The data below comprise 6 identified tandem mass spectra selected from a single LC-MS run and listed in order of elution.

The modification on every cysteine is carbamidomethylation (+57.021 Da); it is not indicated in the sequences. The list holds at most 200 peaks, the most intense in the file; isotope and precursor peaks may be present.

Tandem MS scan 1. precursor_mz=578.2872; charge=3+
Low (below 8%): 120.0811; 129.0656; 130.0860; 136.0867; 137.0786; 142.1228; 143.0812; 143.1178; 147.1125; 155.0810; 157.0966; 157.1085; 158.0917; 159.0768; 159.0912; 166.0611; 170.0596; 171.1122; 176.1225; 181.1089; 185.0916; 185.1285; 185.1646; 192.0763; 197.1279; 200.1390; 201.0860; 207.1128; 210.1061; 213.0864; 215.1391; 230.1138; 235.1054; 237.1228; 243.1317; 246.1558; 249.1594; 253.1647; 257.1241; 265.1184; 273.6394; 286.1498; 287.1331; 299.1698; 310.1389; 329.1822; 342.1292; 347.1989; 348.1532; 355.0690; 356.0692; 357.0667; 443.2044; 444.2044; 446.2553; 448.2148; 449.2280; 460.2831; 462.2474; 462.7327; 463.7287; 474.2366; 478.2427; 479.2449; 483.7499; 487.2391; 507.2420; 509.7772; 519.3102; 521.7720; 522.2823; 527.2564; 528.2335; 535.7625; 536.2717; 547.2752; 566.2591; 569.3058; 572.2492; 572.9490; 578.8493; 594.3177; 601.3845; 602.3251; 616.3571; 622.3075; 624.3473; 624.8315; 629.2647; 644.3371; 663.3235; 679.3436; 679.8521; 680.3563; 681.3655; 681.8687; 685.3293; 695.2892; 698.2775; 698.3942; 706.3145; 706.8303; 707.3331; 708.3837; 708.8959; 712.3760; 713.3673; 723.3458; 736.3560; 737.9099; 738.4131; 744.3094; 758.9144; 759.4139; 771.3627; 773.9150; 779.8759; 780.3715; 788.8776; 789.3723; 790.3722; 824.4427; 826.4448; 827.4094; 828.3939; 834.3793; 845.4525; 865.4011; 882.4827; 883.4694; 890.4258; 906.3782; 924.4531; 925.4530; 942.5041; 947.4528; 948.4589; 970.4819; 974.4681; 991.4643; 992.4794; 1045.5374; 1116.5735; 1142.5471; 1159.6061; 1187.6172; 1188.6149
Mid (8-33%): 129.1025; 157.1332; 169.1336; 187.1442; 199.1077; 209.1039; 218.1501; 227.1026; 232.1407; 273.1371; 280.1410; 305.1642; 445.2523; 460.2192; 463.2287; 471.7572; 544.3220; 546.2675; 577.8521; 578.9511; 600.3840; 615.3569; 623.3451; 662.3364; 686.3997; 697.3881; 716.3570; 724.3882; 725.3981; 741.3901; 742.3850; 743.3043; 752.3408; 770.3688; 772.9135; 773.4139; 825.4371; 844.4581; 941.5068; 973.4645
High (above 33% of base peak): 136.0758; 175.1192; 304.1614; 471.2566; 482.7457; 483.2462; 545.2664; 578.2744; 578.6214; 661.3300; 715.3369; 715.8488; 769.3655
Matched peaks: imm(F) 120.08 | y1-H2O 157.11 | y1-NH3 158.09 | y1 175.12 | y1 M+1 176.12 | y2-H2O 286.15 | y2-NH3 287.13 | y2 304.16 | y2 M+1 305.16 | internal PPD 310.14 | y5 2+ 348.15 | b4-NH3 443.20 | b4-NH3 M+1 444.20 | y7-NH3 2+ 474.24 | y7 2+ 482.75 | y7 2+ M+1 483.25 | y7 2+ M+2 483.75 | y4 566.26 | b12-NH3 2+ 706.83 | b12-NH3 2+ M+1 707.33 | y12 2+ 723.35 | b7-NH3 752.34 | b7 769.37 | b7 M+1 770.37 | b13-NH3 2+ 771.36 | b13 2+ 779.88 | b13 2+ M+1 780.37 | y13 2+ 788.88 | y13 2+ M+1 789.37 | y6-NH3 834.38 | y7-NH3 947.45 | y7-NH3 M+1 948.46
Call: RMTAPPDLREFDER (fairly high)
Modifications: none
Explained intensity: 26%
Bonds covered: 7 of 13
Protein: ATP-dependent protease, Hsp 100, part of multi-chaperone system with DnaK, DnaJ, and GrpE (clpB, Q0RB85)
Location: 411-424
Likely also present: AHAYEGNYTTYLEAK (3+, m/z 577.61): y1 147.11 | b2 209.10 | y2 218.15 | b3 280.14 | b5 572.25 | b6 629.26 | y6 724.39 | y7 825.44 | b8 906.38

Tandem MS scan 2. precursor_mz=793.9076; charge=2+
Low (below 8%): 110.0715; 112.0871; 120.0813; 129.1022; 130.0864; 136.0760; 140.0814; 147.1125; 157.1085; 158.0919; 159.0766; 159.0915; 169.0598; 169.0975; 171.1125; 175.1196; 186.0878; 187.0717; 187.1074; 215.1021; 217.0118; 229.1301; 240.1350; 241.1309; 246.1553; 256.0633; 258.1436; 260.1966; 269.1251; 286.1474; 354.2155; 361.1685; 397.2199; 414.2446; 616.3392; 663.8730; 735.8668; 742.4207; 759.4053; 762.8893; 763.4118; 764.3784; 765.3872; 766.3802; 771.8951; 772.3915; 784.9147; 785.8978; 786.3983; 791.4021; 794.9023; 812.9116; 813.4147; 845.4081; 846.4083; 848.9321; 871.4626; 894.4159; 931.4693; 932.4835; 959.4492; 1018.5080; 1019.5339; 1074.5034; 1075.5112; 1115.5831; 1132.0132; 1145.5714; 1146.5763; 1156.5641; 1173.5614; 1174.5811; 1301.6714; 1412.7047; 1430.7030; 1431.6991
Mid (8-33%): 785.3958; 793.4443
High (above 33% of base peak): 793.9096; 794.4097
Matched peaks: imm(R-NH3) 112.09 | y1-H2O 157.11 | y1-NH3 158.09 | imm(W) 159.09 | internal PA 169.10 | y1 175.12 | y2-NH3 229.13 | internal PAA 240.14 | y2 246.16 | b2-NH3 269.13 | b2 286.15 | y4-NH3 397.22 | y4 414.24 | y8 742.42 | precursor-H2O 2+ 784.91 | precursor-NH3 2+ 785.40 | precursor-NH3 2+ M+1 785.90 | precursor-NH3 2+ M+2 786.40 | precursor 2+ 793.91 | precursor 2+ M+1 794.41 | b6 845.41 | b6 M+1 846.41 | y9 871.46 | b9 1074.50 | b9 M+1 1075.51 | y11 1115.58 | a10 1145.57 | a10 M+1 1146.58 | b10-NH3 1156.56 | b10 1173.56 | y12 1301.67 | b13 1412.70 | y13 1430.70 | y13 M+1 1431.70
Call: REWMIETAGVPAAR (high)
Modifications: none
Explained intensity: 83%
Bonds covered: 9 of 13
Protein: 3-oxoacyl-[acyl-carrier-protein] reductase (FRAAL3528, Q0RJY9)
Location: 206-219

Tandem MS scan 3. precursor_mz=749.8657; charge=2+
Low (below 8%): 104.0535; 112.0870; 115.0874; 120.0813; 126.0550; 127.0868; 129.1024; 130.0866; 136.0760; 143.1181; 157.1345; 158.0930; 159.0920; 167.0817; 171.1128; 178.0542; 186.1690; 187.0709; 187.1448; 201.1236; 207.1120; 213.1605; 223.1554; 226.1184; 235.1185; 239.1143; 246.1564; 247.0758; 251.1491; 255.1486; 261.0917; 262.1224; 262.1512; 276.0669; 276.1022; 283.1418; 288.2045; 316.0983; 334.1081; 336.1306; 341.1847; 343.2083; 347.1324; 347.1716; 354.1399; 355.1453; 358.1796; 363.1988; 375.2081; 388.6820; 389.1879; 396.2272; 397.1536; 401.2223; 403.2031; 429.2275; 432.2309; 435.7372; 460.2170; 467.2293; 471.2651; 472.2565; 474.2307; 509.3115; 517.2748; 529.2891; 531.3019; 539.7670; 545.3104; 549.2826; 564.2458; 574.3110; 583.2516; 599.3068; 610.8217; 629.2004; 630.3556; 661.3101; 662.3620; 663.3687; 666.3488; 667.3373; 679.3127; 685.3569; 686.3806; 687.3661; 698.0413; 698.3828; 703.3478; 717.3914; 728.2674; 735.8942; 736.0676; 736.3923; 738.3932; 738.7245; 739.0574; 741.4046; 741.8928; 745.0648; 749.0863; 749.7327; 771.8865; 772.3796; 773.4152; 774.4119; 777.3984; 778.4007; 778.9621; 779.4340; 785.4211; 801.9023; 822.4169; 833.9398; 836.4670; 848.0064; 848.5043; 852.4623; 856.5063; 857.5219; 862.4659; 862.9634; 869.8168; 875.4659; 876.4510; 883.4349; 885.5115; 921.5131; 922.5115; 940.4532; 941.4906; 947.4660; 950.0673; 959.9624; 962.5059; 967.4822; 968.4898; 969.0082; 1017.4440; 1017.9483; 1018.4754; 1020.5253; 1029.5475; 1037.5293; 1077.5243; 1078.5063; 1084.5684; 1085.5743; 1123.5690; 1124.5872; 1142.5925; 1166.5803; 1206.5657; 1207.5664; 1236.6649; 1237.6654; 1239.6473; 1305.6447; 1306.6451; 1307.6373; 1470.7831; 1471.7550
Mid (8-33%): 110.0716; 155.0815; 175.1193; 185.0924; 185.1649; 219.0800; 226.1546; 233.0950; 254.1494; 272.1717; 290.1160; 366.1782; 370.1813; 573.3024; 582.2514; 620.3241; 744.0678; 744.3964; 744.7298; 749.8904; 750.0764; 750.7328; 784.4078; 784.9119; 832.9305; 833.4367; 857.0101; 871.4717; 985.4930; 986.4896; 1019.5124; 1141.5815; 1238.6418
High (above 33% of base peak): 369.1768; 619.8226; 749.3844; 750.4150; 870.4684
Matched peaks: imm(M) 104.05 | imm(R-NH3) 112.09 | y1-NH3 158.09 | y1 175.12 | a2 233.10 | internal PGV 254.15 | y2-NH3 255.15 | b2 261.09 | y2 272.17 | internal PGVD 369.18 | internal PGVD M+1 370.18 | b4-H2O 397.15 | y3 401.22 | y8 2+ 435.74 | y4 472.26 | y5 573.30 | y5 M+1 574.31 | internal PSLTAE 599.31 | y12-H2O 2+ 610.82 | y12 2+ 619.82 | y12 2+ M+1 620.32 | y6 686.38 | y7 773.42 | y8-H2O 852.46 | y8 870.47 | y8 M+1 871.47 | y9-H2O 967.48 | y9-H2O M+1 968.49 | y9 985.49 | y9 M+1 986.49 | y10 1084.57 | y10 M+1 1085.57 | y11-H2O 1123.57 | y11 1141.58 | y11 M+1 1142.59 | y12 1238.64 | y12 M+1 1239.65
Call: EMPGVDPSLTAEPR (high)
Modifications: none
Explained intensity: 38%
Bonds covered: 12 of 13
Protein: Fe4-S4 ferredoxin (FRAAL3348, Q0RKG6)
Location: 185-198
Likely also present: MDSFGSTGSLAVGDR (2+, m/z 750.34): b2 247.08 | b3 334.11 | y5 517.27 | y6 630.36 | y7 717.39 | y8 774.41 | y11 1019.51 | y12 1166.58

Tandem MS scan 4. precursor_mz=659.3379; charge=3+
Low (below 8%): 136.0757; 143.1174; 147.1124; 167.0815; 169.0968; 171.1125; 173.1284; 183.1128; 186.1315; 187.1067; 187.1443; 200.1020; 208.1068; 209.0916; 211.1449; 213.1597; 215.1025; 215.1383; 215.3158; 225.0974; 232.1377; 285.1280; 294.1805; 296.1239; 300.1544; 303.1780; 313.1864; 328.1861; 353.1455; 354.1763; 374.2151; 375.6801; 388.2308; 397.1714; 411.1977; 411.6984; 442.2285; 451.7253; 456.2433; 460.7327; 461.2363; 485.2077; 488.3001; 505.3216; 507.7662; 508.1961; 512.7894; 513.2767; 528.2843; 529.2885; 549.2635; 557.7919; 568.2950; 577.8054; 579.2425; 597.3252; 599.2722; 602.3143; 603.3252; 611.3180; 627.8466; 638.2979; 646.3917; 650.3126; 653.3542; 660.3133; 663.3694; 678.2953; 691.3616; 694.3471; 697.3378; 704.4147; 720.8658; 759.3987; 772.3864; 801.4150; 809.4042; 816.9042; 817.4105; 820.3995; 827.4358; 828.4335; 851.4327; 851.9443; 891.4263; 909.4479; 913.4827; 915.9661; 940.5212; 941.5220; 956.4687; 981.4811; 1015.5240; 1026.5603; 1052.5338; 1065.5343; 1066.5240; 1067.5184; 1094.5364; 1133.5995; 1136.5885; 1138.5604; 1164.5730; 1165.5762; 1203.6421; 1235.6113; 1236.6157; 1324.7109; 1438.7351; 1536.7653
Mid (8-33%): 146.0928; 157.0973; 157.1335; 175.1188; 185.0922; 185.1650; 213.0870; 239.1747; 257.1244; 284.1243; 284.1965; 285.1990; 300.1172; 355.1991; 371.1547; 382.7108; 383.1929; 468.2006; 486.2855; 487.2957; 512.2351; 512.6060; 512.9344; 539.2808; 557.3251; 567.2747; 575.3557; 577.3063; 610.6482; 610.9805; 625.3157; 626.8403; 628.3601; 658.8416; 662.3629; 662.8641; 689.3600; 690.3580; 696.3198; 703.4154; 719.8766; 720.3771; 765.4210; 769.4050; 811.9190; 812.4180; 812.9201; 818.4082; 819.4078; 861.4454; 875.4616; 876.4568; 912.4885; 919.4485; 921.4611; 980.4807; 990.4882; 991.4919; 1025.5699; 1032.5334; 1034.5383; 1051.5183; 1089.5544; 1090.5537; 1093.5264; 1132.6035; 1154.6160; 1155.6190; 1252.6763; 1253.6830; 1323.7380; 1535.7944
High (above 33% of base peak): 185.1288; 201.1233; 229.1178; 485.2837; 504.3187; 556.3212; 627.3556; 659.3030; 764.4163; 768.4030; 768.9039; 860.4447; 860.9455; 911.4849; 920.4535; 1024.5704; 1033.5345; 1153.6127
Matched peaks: internal AV-CO 143.12 | internal GV 157.10 | internal PS-H2O 167.08 | internal AP 169.10 | internal AV 171.11 | y1 175.12 | internal PS 185.09 | internal AQ 200.10 | internal VE-CO 201.12 | internal PD 213.09 | internal VE 229.12 | b3 257.12 | internal PDA 284.12 | internal PDA M+1 285.13 | internal SPD 300.12 | internal AVE 300.15 | b4 354.18 | internal SPDA 371.15 | y8 2+ 382.71 | internal PDAV 383.19 | y4 388.23 | internal PSPD 397.17 | y9 2+ 456.24 | y5 485.28 | y5 M+1 486.29 | internal PDAVE 512.24 | y10 2+ 512.79 | y6 556.32 | y6 M+1 557.33 | internal PSPDAV 567.27 | y11 2+ 577.31 | y11 2+ M+1 577.81 | internal PDAVEL 625.32 | y12 2+ 626.84 | y7 627.36 | y7 M+1 628.36 | y13-H2O 2+ 653.35 | y13 2+ 662.36 | y13 2+ M+1 662.86 | y13 2+ M+2 663.37 | y14 2+ 719.88 | y14 2+ M+1 720.38 | y15-H2O 2+ 759.40 | y8 764.42 | y8 M+1 765.42 | y15 2+ 768.40 | y15 2+ M+1 768.90 | y15 2+ M+2 769.41 | y16 2+ 811.92 | y16 2+ M+1 812.42 | y16 2+ M+2 812.92 | y17-H2O 2+ 851.43 | y17 2+ 860.44 | y17 2+ M+1 860.95 | y17 2+ M+2 861.45 | y9 911.48 | y9 M+1 912.49 | y18-NH3 2+ 915.97 | y10 1024.57 | y10 M+1 1025.57 | y11-NH3 1136.59 | y11 1153.61 | y11 M+1 1154.62 | y11 M+2 1155.62 | y12 1252.68 | y12 M+1 1253.68 | y14 1438.74 | y15 1535.79
Call: GAQPSPDAVELFHAAPGGVR (high)
Modifications: none
Explained intensity: 57%
Bonds covered: 15 of 19
Protein: Dihydroxy-acid dehydratase (ilvD, Q0RAS3)
Location: 356-375

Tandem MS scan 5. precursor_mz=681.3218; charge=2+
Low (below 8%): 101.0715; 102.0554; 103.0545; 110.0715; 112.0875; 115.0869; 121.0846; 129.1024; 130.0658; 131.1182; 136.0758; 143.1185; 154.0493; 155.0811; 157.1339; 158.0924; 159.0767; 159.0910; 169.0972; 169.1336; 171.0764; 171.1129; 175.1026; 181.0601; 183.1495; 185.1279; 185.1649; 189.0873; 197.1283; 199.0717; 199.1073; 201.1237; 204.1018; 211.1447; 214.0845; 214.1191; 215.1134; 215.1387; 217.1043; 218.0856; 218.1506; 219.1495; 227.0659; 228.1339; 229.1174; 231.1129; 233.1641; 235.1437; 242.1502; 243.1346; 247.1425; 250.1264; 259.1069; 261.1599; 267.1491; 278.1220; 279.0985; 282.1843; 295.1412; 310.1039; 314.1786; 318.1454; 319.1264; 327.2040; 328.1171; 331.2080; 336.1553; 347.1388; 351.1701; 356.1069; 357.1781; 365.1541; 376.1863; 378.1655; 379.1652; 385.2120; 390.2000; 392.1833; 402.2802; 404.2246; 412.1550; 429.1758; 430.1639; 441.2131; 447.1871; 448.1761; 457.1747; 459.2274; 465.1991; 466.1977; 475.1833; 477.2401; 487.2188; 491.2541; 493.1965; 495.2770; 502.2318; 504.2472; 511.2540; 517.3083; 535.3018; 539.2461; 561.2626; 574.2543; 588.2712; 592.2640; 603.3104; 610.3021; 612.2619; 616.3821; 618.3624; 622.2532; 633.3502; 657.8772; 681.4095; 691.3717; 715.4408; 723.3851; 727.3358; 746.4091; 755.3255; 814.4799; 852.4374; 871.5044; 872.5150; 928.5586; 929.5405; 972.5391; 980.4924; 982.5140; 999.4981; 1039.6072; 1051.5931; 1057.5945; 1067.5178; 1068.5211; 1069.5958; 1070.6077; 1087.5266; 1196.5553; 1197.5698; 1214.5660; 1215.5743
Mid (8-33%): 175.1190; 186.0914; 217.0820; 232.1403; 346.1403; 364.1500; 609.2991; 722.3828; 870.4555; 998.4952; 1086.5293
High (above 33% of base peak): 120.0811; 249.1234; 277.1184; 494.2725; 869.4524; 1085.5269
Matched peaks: imm(E) 102.06 | imm(R-NH3) 112.09 | imm(F) 120.08 | imm(F) M+1 121.08 | imm(Y) 136.08 | y1-NH3 158.09 | y1 175.12 | internal ES-CO 189.09 | internal ES-H2O 199.07 | internal LD-CO 201.12 | y2-NH3 215.11 | internal ES 217.08 | internal ES M+1 218.09 | internal LD 229.12 | y2 232.14 | internal FL-CO 233.16 | a2 249.12 | a2 M+1 250.13 | b2-H2O 259.11 | internal FL 261.16 | b2 277.12 | b2 M+1 278.12 | internal DY 279.10 | y3-NH3 314.18 | y3 331.21 | a3 336.16 | b3-H2O 346.14 | b3 364.15 | b3 M+1 365.15 | internal FLD 376.19 | internal DYV 378.17 | internal EFL 390.20 | internal LDY 392.18 | a4 465.20 | b4-H2O 475.18 | internal LDYV 491.25 | b4 493.20 | y4 494.27 | y4 M+1 495.28 | internal FLDY 539.25 | y5 609.30 | y5 M+1 610.30 | b5-H2O 622.25 | y6 722.38 | y6 M+1 723.39 | y7 869.45 | y7 M+1 870.46 | y8-H2O 980.49 | y8 998.50 | y8 M+1 999.50 | y9-H2O 1067.52 | y9-H2O M+1 1068.52 | y9 1085.53 | y9 M+1 1086.53 | y9 M+2 1087.53 | y10-H2O 1196.56 | y10 1214.57 | y10 M+1 1215.57
Call: FESEFLDYVGR (high)
Modifications: none
Explained intensity: 85%
Bonds covered: 10 of 10
Protein: ATP synthase subunit alpha (atpA, Q0RDB2)
Location: 468-478

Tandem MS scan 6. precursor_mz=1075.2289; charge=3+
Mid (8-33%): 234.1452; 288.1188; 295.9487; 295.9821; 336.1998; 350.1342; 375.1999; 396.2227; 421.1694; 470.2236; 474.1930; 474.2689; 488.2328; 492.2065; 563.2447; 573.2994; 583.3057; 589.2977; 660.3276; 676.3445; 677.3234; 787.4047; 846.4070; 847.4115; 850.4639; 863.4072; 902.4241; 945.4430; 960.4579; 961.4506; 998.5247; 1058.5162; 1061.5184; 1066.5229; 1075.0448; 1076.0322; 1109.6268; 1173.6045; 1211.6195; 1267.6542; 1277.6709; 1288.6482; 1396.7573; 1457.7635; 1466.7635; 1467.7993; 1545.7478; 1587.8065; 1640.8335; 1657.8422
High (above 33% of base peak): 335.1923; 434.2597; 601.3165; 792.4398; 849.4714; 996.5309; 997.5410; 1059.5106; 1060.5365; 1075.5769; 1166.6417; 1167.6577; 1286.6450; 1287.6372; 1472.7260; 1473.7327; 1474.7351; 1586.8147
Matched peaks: y2 234.15 | internal DAT 288.12 | y3 335.19 | internal GIFG 375.20 | y4 434.26 | b5-H2O 470.22 | b5 488.23 | b6-H2O 583.31 | b6 601.32 | b7 787.40 | y8 792.44 | y9 849.47 | b8 902.42 | y10 996.53 | y10 M+1 997.54 | y30 3+ 998.52 | y11 1109.63 | y12 1166.64 | y13-NH3 1277.67 | y15 1466.76 | b15 1545.75 | b16-H2O 1640.83
Call: TESGLIWDATALTADLVATQGIFGGSTIVTSK (fairly high)
Modifications: none
Explained intensity: 36%
Bonds covered: 15 of 31
Protein: Electron transfer flavoprotein alpha-subunit (Alpha-ETF) (Electron transfer flavoprotein large subunit) (ETFLS) (FRAAL5877, Q0RDG7)
Location: 109-140

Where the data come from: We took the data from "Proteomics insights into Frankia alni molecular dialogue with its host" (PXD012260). The sample material stems from Frankia alni ACN14a. Recorded for this sample: strain: ACN14a. The peptides come from proteins digested with trypsin. Measured on Q Exactive.